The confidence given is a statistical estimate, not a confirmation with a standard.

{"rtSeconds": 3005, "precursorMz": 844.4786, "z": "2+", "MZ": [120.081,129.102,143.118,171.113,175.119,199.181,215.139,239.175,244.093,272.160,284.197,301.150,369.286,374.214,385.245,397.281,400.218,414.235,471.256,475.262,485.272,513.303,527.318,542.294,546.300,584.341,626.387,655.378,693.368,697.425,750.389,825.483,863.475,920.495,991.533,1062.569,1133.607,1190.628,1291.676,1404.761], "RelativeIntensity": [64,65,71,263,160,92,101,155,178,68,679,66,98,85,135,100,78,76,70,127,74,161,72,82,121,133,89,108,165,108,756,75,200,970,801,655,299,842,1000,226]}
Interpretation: VAIITGAAAGIGFATAQR (prob. 0.99)
Modifications: none | Molecular formula: C75H126N22O22 | Precursor error: +0.6 ppm | Bonds covered: 15 of 17 | Taxon: Cupriavidus necator | Neutral mass: 1686.943 Da | Order not fixed by the main ion series: V1-A2, A16-Q17
Peak identities:
y14	1291.676
y9	920.495
y13	1190.628
y10	991.533
y7	750.389
b3	284.197
y11	1062.569
y12	1133.607
b2	171.113
y15	1404.761
y8	863.475
y6	693.368
y1	175.119
IITG internal	385.245
y4	475.262
y5	546.300
b8	697.425
IT internal	215.139
b4	397.281
a4	369.286
b7	626.387
y3	374.214
b10	825.483
a2	143.118
ITG internal	272.160
TAQ internal	301.150
imm. F	120.081

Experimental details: Origin (species): Cupriavidus necator H16. Sample details: strain: H16 (DSM 428); genome: GCA_000009285.2; material: whole cells; setting: chemostat steady state; medium: minimal medium, ammonium limitation (fructose carbon source); dilution rate: 0.25 per hour. The enzyme used for digestion was trypsin. Measured on Q Exactive HF (HCD).